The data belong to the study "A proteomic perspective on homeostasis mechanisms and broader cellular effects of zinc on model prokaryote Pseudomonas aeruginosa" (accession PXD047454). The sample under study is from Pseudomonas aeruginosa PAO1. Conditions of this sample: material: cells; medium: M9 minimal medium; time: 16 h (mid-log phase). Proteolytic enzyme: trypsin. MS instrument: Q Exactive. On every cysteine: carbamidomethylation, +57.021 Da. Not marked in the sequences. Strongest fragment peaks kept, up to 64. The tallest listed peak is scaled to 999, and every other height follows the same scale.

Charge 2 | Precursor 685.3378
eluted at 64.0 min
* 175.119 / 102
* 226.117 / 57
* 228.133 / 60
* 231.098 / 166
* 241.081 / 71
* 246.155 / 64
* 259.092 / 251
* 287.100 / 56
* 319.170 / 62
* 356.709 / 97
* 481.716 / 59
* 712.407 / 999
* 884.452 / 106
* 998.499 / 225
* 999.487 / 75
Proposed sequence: EEINGDPQQLAR - 99%
PTMs: none; Monoisotopic mass: 1368.6634 Da; Matched intensity: 92%; Bonds covered: 6 of 11; Residues whose order the peaks leave open: G5-D6, P7-L10
Peaks accounted for: {"175.119": "y1", "226.117": "int PQ", "228.133": "int IN", "231.098": "a2", "241.081": "b2-H2O", "246.155": "y2", "259.092": "b2", "287.100": "int NGD", "356.709": "y6 2+", "712.407": "y6", "884.452": "y8", "998.499": "y9"}